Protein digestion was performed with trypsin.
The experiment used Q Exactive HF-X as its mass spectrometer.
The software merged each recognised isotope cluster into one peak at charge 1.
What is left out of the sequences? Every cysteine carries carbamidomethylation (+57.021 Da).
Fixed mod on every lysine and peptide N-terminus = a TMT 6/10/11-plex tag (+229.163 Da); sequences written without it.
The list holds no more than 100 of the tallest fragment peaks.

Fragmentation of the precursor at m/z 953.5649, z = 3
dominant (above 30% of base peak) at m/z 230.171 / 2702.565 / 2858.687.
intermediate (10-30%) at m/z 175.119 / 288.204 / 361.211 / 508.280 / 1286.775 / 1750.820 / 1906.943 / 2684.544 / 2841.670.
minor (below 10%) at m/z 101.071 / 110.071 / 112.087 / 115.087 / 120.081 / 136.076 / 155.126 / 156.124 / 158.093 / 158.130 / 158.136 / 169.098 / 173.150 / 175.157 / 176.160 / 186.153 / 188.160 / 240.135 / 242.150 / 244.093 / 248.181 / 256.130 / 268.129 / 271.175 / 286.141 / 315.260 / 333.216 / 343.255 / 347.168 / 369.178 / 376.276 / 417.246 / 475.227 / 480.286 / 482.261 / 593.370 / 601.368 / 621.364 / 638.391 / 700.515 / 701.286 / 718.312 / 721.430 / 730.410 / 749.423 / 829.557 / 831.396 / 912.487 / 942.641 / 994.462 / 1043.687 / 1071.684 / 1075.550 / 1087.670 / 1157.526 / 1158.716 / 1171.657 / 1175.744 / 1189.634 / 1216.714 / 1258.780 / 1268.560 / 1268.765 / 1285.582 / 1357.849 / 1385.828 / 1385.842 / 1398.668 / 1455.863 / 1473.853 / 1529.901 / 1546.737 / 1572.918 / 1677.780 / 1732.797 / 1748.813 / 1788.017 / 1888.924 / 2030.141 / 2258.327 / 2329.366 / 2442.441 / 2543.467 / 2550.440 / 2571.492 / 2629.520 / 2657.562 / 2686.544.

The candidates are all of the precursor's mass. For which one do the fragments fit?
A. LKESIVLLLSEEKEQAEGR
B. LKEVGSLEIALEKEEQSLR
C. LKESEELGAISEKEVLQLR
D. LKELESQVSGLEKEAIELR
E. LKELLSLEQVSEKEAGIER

D (LKELESQVSGLEKEAIELR).

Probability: 0.99
Identified fragments:
p	2858.687
tag ion	230.171
y1	175.119
y2	288.204
b7	1286.775
b17	2571.492
y11	1473.853
b5	1071.684
a7	1258.780
b15	2329.366
b3	829.557
y5	601.368
b8	1385.842
y7	1087.670
b6	1158.716
b14	2258.327
b1	343.255
y1-NH3	158.093
b16	2442.441
y12	1572.918
imm Q	101.071
a1	315.260
b7-H2O	1268.765
b4	942.641
y14	1788.017
imm R-NH3	112.087
y2-NH3	271.175
a8	1357.849
b10	1529.901
y3	417.246
y8	1216.714
b2	700.515
y6	730.410
a5	1043.687
y16	2030.141